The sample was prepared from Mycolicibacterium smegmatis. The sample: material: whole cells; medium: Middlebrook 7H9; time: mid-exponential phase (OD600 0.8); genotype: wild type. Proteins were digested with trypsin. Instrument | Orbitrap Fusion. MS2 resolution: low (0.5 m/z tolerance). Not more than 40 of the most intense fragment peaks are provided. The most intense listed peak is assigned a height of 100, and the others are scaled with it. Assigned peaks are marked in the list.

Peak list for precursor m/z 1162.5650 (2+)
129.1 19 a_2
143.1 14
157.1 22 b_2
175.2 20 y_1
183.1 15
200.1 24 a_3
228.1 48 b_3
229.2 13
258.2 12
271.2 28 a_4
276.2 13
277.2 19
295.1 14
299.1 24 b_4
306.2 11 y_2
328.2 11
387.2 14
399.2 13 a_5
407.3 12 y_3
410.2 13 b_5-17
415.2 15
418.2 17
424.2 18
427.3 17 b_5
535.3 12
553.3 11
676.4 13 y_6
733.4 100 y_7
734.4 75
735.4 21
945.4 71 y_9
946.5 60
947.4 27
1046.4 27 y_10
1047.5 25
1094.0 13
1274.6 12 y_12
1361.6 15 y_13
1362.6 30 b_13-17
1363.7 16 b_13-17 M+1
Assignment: GVAAQFFEISDLTPDGPTATMR
Probability: 99%
PTMs: none; Formula: C102H158N26O34S; Theoretical neutral mass: 2323.1154 Da; Bonds covered: 13 of 21; Measured neutral mass: 2323.115 Da